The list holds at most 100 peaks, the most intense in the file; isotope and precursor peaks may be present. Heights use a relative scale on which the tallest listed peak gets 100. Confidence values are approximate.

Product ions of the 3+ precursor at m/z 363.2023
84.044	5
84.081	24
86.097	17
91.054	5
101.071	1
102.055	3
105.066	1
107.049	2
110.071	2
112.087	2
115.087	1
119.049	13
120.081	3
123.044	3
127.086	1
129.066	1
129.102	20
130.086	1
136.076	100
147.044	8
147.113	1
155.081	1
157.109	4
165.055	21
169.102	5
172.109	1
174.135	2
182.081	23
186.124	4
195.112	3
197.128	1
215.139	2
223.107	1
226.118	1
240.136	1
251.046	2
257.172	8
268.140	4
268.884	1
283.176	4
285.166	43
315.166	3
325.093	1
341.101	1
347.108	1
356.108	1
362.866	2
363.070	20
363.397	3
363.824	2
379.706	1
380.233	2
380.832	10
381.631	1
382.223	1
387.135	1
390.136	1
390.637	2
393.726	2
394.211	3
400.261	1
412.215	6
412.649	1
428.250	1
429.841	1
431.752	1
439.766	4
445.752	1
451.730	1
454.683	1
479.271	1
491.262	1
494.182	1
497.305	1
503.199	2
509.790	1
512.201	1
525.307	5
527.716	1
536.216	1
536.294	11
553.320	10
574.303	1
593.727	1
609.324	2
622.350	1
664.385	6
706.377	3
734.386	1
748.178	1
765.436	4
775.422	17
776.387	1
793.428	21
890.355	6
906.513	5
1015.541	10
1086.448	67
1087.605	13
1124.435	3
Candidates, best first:
1. RQPPGKEIY (almost certain)
Mods: none
Chemical formula: C49H78N14O14
Mass error: +2.6 ppm
Intensity explained: 52%
Residues whose order the peaks leave open: R1-Q2
Fragment assignments: immonium E-H2O = 84.044, immonium K-NH3 = 84.081, immonium L/I = 86.097, immonium Q = 101.071, immonium E = 102.055, immonium R-NH3 = 112.087, internal PG-CO = 127.086, immonium Y = 136.076, internal PG = 155.081, y1 = 182.081, internal GK = 186.124, internal PP = 195.112, internal QP = 226.118, b4++ = 240.136, a2 = 257.172, b2-NH3 = 268.140, internal PGK = 283.176, b2 = 285.166, internal GKE = 315.166, b3 = 382.223, internal PGKE = 412.215, internal GKEI = 428.250, b4 = 479.271, b5 = 536.294, y5 = 609.324, internal PPGKEI = 622.350, b6 = 664.385, y6 = 706.377, a7 = 765.436, b7-H2O = 775.422, b7 = 793.428, b8 = 906.513

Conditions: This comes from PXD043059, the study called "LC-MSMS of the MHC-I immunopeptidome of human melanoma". Biological source: Homo sapiens. Conditions of this sample: extract: MHC class I immunoprecipitated peptides. Enzyme: none (no digestion step). Mass spectrometer used: orbitrap.